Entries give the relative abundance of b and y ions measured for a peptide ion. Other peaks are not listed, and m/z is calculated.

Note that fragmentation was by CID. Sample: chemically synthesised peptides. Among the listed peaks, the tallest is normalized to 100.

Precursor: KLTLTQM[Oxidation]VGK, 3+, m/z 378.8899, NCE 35
832.460 (2) b7
792.428 (1) y7
685.424 (7) b6
679.344 (6) y6
578.297 (94) y5
557.366 (26) b5
503.784 (21) y9(2+)
494.778 (60) b9(2+)
466.268 (46) b8(2+)
456.318 (87) b4
450.238 (100) y4
447.242 (19) y8(2+)
416.733 (64) b7(2+)
396.718 (16) y7(2+)
343.234 (39) b3
343.216 (39) b6(2+)
340.176 (49) y6(2+)
303.203 (58) y3
289.652 (50) y5(2+)
279.186 (64) b5(2+)
242.186 (23) b2
228.663 (3) b4(2+)
225.623 (14) y4(2+)
204.134 (43) y2
172.121 (5) b3(2+)
152.105 (2) y3(2+)
147.113 (18) y1
121.597 (1) b2(2+)

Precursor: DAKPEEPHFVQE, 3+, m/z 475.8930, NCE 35
1150.553 (1) b10
1051.484 (1) b9
904.416 (1) b8
767.357 (1) b7
756.367 (1) y6
670.304 (1) b6
659.315 (1) y5
655.822 (1) y11(2+)
639.809 (100) b11(2+)
575.780 (21) b10(2+)
556.256 (1) y9(2+)
541.262 (1) b5
526.246 (1) b9(2+)
522.256 (1) y4
452.712 (1) b8(2+)
443.209 (1) y7(2+)
412.219 (1) b4
384.182 (1) b7(2+)
378.687 (1) y6(2+)
375.187 (1) y3
335.656 (3) b6(2+)
330.161 (1) y5(2+)
315.166 (1) b3
276.119 (2) y2
271.134 (1) b5(2+)
187.071 (1) b2
158.087 (1) b3(2+)
148.060 (5) y1

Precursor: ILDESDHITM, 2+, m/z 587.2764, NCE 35
1060.462 (7) y9
1024.495 (49) b9
947.378 (100) y8
923.447 (40) b8
832.351 (11) y7
810.363 (5) b7
703.308 (12) y6
673.304 (2) b6
616.276 (5) y5
558.277 (4) b5
530.734 (5) y9(2+)
512.751 (41) b9(2+)
501.249 (4) y4
474.192 (3) y8(2+)
471.245 (6) b4
462.227 (2) b8(2+)
364.190 (1) y3
352.158 (1) y6(2+)
342.202 (6) b3
308.642 (1) y5(2+)
251.106 (18) y2
227.175 (24) b2

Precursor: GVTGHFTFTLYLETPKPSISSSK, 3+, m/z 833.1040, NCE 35
1664.832 (1) b15
1567.779 (9) b14
1549.847 (1) y14
1466.731 (6) b13
1436.763 (8) y13
1337.689 (9) b12
1273.700 (8) y12
1224.605 (14) b11
1220.642 (1) y22(2+)
1176.099 (12) b22(2+)
1171.107 (10) y21(2+)
1160.616 (16) y11
1120.583 (31) y20(2+)
1092.073 (25) y19(2+)
1089.068 (20) b20(2+)
1061.542 (31) b10
1045.552 (10) b19(2+)
1031.573 (15) y10
1023.543 (100) y18(2+)
989.009 (7) b18(2+)
950.009 (29) y17(2+)
948.457 (12) b9
945.493 (6) b17(2+)
930.525 (58) y9
847.410 (9) b8
825.951 (12) y15(2+)
775.427 (37) y14(2+)
733.869 (20) b13(2+)
705.378 (46) y7
700.341 (13) b7
669.348 (7) b12(2+)
637.354 (17) y12(2+)
612.806 (7) b11(2+)
608.325 (7) y6
599.294 (16) b6
531.274 (9) b10(2+)
521.293 (5) y5
516.290 (14) y10(2+)
465.766 (5) y9(2+)
452.225 (22) b5
424.208 (9) b8(2+)
417.240 (5) y8(2+)
408.209 (8) y4
353.193 (4) y7(2+)
321.177 (2) y3
315.166 (1) b4
300.150 (5) b6(2+)
261.150 (1) y5(2+)
258.145 (3) b3
234.145 (1) y2

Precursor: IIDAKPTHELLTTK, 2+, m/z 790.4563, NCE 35
1466.821 (1) y13
1433.800 (2) b13
1353.737 (5) y12
1332.752 (5) b12
1238.710 (4) y11
1231.704 (7) b11
1167.673 (7) y10
1118.620 (3) b10
1039.578 (100) y9
1005.536 (5) b9
942.525 (2) y8
876.494 (3) b8
841.478 (2) y7
739.435 (5) b7
733.914 (7) y13(2+)
717.404 (6) b13(2+)
704.419 (5) y6
677.372 (31) y12(2+)
666.880 (3) b12(2+)
638.387 (3) b6
619.859 (17) y11(2+)
616.356 (5) b11(2+)
584.340 (9) y10(2+)
575.376 (5) y5
541.334 (6) b5
520.293 (5) y9(2+)
471.766 (1) y8(2+)
462.292 (3) y4
421.243 (1) y7(2+)
413.239 (10) b4
370.221 (1) b7(2+)
349.208 (5) y3
342.202 (11) b3
248.160 (1) y2
227.175 (1) b2

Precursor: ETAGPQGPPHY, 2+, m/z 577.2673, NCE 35
972.453 (1) b10
923.437 (10) y9
852.400 (17) y8
835.394 (1) b9
795.378 (23) y7
738.342 (1) b8
698.326 (3) y6
641.289 (11) b7
584.267 (2) b6
570.267 (100) y5
513.246 (92) y4
512.746 (1) y10(2+)
486.730 (9) b10(2+)
462.222 (48) y9(2+)
456.209 (1) b5
426.704 (30) y8(2+)
416.193 (6) y3
398.193 (25) y7(2+)
359.156 (4) b4
349.666 (1) y6(2+)
319.140 (4) y2
302.135 (2) b3
231.098 (3) b2
182.081 (1) y1

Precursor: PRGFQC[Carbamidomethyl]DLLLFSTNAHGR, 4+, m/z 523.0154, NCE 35
1200.619 (1) b10
1115.596 (1) y10
1087.535 (3) b9
1002.512 (1) y9
974.451 (8) b8
929.457 (1) b16(2+)
918.446 (1) y16(2+)
889.427 (3) y8
861.367 (5) b7
825.409 (1) b14(2+)
816.402 (4) y14(2+)
768.387 (1) b13(2+)
752.372 (12) y13(2+)
746.340 (3) b6
742.359 (6) y7
674.348 (6) b11(2+)
672.357 (19) y12(2+)
664.667 (3) y17(3+)
655.327 (8) y6
638.981 (2) b17(3+)
614.844 (29) y11(2+)
600.813 (29) b10(2+)
586.310 (12) b5
558.301 (75) y10(2+)
554.279 (7) y5
544.603 (43) y14(3+)
544.271 (43) b9(2+)
501.917 (100) y13(3+)
501.759 (100) y9(2+)
487.729 (39) b8(2+)
458.251 (6) b4
448.574 (2) y12(3+)
445.217 (83) y8(2+)
440.236 (6) y4
431.187 (44) b7(2+)
410.231 (10) y11(3+)
373.674 (4) b6(2+)
372.537 (8) y10(3+)
371.683 (13) y7(2+)
369.199 (5) y3
334.842 (5) y9(3+)
328.167 (5) y6(2+)
311.183 (1) b3
297.147 (1) y8(3+)
293.658 (5) b5(2+)
277.643 (2) y5(2+)
254.161 (2) b2
248.125 (1) y7(3+)
232.140 (2) y2
220.622 (1) y4(2+)
219.114 (1) y6(3+)
185.431 (3) y5(3+)
185.103 (3) y3(2+)
175.119 (1) y1
156.095 (1) b3(2+)
147.417 (1) y4(3+)

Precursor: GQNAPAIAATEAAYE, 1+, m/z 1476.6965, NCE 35
1419.675 (1) y14
1329.643 (100) b14
1291.616 (4) y13
1177.573 (8) y12
1166.580 (69) b13
1106.536 (29) y11
1095.543 (33) b12
1024.506 (20) b11
1009.484 (1) y10
938.447 (4) y9
895.463 (8) b10
825.362 (7) y8
794.416 (11) b9
754.325 (2) y7
723.378 (11) b8
683.288 (2) y6
652.341 (6) b7
582.241 (1) y5
539.257 (1) b6
468.220 (1) b5
453.198 (1) y4

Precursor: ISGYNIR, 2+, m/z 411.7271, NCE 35
709.363 (47) y6
648.335 (1) b6
622.331 (100) y5
565.309 (6) y4
535.251 (1) b5
421.208 (1) b4
355.185 (5) y6(2+)
311.669 (3) y5(2+)
288.203 (2) y2
283.158 (1) y4(2+)
258.145 (1) b3
201.123 (35) b2
175.119 (2) y1

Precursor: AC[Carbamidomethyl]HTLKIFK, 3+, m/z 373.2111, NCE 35
824.445 (2) b7
749.492 (3) y6
711.361 (3) b6
648.444 (3) y5
583.266 (8) b5
535.360 (10) y4
523.794 (64) y8(2+)
486.260 (16) b8(2+)
470.182 (7) b4
443.779 (100) y7(2+)
412.726 (14) b7(2+)
407.265 (22) y3
375.250 (1) y6(2+)
369.134 (1) b3
356.184 (6) b6(2+)
324.726 (7) y5(2+)
294.181 (9) y2
292.136 (1) b5(2+)
268.184 (5) y4(2+)
235.594 (1) b4(2+)
232.075 (16) b2
204.136 (8) y3(2+)
185.071 (1) b3(2+)
147.113 (8) y1

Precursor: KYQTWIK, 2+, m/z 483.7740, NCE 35
838.446 (100) y6
820.435 (30) b6
707.351 (9) b5
675.382 (32) y5
547.324 (10) y4
521.272 (2) b4
446.276 (4) y3
420.224 (3) b3
419.727 (2) y6(2+)
410.721 (1) b6(2+)
354.179 (1) b5(2+)
338.195 (1) y5(2+)
292.166 (5) b2
274.166 (2) y4(2+)
261.140 (1) b4(2+)
260.197 (5) y2
147.113 (7) y1

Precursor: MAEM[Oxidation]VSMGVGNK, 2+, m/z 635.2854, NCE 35
1138.523 (7) y11
1123.458 (5) b11
1067.486 (16) y10
1009.415 (5) b10
952.394 (32) b9
938.443 (24) y9
853.325 (7) b8
796.304 (11) b7
791.408 (35) y8
692.340 (100) y7
665.263 (9) b6
605.308 (33) y6
578.231 (37) b5
569.765 (9) y11(2+)
534.247 (29) y10(2+)
479.163 (16) b4
474.267 (39) y5
469.725 (5) y9(2+)
417.246 (10) y4
396.208 (1) y8(2+)
332.127 (11) b3
318.177 (37) y3
303.157 (1) y6(2+)
261.156 (5) y2
203.085 (4) b2